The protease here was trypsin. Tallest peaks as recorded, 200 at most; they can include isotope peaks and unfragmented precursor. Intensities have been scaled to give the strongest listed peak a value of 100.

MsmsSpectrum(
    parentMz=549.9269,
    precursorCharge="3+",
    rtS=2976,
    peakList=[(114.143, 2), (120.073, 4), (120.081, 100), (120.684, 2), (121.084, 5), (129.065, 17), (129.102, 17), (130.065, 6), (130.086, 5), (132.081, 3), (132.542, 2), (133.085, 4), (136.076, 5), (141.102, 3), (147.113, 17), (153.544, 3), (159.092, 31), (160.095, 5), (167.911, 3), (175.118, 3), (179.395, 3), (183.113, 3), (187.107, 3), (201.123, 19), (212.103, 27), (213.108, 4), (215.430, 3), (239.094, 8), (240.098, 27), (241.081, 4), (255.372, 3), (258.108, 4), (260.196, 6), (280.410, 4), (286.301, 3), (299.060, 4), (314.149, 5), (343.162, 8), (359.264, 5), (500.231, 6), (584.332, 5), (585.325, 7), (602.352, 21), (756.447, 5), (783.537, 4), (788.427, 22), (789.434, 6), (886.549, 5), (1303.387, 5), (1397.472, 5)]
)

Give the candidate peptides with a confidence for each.
1. EQEDPNFWQDVLK: very high, 99%

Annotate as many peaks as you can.
* 120.081 = imm F
* 121.084 = imm F iso1
* 129.102 = y1-18
* 130.086 = y1-17
* 147.113 = y1
* 159.092 = imm W
* 160.095 = imm W iso1
* 212.103 = int PN
* 213.108 = int PN iso1
* 240.098 = b2-18
* 241.081 = b2-17
* 258.108 = b2
* 260.196 = y2
* 343.162 = int QDV
* 359.264 = y3
* 585.325 = y5-17
* 602.352 = y5
* 788.427 = y6
* 789.434 = y6 iso1

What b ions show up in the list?
b2.

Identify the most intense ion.
At m/z 120.081 the ion is imm F, which denotes the immonium ion of phenylalanine.

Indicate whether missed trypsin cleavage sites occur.
Missed sites: 0.